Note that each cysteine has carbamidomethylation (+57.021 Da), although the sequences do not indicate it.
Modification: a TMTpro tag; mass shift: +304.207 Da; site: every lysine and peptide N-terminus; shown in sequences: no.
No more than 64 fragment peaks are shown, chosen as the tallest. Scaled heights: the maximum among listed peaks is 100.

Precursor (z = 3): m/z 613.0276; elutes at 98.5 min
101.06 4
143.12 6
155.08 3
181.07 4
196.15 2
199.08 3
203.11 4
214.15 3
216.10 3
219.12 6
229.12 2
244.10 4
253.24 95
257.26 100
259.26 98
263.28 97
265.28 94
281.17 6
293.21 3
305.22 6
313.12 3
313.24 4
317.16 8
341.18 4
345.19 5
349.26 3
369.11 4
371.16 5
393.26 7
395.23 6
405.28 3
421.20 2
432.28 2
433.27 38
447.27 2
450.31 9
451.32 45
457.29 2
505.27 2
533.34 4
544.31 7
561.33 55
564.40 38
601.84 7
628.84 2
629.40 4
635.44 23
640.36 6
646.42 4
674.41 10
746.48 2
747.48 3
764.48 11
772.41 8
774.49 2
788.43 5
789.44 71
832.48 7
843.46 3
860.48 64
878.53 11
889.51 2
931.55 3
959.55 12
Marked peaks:
405.28,a_1
433.27,b_1
451.32,y_1
533.34,a_2
561.33,b_2
564.40,y_2
635.44,y_3
646.42,a_3
674.41,b_3
764.48,y_4
772.41,b_4-NH3
789.44,b_4
832.48,a_5
860.48,b_5
878.53,y_5
931.55,a_6
959.55,b_6
Hits:
* QQLDAVNEAIK - 99%
Mods: only the fixed ones
Monoisotopic mass: 1836.0602 Da
Error: +0.4 ppm
Explained intensity: 38%
Order taken from the database: none

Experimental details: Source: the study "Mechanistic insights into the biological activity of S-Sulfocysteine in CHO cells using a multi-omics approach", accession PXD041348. The sample derives from Cricetulus griseus. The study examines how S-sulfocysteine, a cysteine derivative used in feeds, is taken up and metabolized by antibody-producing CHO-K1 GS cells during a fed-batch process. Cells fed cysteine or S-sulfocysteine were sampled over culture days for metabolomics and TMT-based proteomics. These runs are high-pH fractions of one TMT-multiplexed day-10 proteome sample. The sample: run type: fraction series; strain: CHO-K1 GS; material: cells; extract: tryptic peptides, high pH reversed-phase fraction; fraction: fraction 2. The digesting enzyme was trypsin. Instrument for these spectra: timsTOF Pro.